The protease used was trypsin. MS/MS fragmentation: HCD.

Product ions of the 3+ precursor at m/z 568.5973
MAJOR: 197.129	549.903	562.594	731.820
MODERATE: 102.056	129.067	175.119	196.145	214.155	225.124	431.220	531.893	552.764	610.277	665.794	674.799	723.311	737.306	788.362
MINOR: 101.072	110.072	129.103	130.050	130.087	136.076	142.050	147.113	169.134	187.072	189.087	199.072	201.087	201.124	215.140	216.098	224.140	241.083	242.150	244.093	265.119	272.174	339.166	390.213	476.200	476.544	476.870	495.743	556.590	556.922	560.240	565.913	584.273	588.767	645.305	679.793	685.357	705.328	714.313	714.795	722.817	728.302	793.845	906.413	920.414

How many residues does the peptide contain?
A total of 13 residues.

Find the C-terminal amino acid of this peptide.
Residue: arginine (R).

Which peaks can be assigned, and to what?
y1 +R: 175.119
y3 +TN: 390.213
y5 +WE: 705.328
y6 2+ +R: 431.220
y7 2+ +E: 495.743
y8 2+ +N: 552.764
y9 2+ +D: 610.277
y10 2+ +E: 674.799
y11 2+ +N: 731.820
y12 2+ +I: 788.362
b2 +QI: 242.150
b6: 714.313
y10-H2O 2+: 665.794
y11-H2O 2+: 722.817
y11-NH3 2+: 723.311
b2-H2O: 224.140
b2-NH3: 225.124
b3-NH3: 339.166
a1: 101.072
a2: 214.155
precursor-H2O 3+: 562.594
int(TN): 216.098
int(NE): 244.093
imm E: 102.056

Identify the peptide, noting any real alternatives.
QINEDNERWETNR (0.99)

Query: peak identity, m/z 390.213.
m/z 390.213 is assigned as y3, that is, the last 3 residues (TNR), charge 1+.

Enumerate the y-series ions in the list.
y1, y3, y5, y6, y7, y8, y9, y10, y11 and y12.